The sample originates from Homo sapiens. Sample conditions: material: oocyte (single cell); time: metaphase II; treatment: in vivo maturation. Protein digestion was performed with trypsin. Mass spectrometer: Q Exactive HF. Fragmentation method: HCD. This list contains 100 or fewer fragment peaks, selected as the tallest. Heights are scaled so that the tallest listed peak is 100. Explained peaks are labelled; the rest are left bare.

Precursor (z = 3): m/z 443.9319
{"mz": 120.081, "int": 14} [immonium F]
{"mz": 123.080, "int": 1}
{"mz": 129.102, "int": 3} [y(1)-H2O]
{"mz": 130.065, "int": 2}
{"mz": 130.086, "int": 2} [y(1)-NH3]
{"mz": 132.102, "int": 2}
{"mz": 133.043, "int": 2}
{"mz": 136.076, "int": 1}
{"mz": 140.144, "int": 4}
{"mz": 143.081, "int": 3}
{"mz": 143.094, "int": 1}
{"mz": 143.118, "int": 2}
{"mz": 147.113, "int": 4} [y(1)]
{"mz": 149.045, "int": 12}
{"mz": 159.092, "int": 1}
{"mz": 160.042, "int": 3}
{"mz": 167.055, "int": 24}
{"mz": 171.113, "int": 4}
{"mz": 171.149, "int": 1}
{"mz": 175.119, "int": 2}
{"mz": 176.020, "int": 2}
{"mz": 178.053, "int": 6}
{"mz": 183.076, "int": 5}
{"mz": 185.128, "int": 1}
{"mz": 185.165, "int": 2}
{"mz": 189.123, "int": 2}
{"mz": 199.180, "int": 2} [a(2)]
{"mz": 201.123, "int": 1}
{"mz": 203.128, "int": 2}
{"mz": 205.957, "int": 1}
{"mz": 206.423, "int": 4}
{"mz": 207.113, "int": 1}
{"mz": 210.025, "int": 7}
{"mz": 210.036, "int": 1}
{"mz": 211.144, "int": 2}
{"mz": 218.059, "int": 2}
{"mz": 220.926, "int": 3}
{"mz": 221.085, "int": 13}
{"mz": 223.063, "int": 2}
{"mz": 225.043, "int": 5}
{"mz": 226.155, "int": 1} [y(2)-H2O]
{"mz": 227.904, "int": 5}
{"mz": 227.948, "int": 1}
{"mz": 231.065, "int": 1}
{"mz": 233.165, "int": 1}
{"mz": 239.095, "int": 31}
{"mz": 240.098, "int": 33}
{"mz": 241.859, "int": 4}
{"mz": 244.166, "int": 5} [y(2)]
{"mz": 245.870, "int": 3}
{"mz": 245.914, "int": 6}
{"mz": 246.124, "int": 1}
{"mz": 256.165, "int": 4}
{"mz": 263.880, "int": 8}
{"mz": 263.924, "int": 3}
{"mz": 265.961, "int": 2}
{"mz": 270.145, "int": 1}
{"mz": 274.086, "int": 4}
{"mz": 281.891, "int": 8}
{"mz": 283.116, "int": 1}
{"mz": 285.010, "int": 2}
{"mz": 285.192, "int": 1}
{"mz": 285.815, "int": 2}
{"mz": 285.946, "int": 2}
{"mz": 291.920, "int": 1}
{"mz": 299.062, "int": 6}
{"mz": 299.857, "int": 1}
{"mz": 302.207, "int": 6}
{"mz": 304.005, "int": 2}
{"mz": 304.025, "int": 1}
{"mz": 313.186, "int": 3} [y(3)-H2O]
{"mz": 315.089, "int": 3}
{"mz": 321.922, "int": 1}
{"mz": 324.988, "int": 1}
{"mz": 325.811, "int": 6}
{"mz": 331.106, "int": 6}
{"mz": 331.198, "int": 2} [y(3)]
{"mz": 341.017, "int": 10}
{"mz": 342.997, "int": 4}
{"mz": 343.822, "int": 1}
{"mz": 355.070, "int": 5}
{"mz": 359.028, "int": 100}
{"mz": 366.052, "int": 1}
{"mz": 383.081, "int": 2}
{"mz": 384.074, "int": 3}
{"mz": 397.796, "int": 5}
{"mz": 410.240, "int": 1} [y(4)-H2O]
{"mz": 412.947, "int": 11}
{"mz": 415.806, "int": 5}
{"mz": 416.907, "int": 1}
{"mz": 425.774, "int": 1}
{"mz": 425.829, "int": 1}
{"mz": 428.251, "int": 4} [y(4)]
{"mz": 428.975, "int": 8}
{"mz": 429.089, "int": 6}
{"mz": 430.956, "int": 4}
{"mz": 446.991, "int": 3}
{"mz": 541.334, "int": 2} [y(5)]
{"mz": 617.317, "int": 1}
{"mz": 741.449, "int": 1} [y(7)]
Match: IINTFSILPSPK, 0.90
Elemental formula: C63H104N14O17
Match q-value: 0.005
Precursor neutral mass: 1328.774 Da
Order taken from the database: I1-F5, S6-I7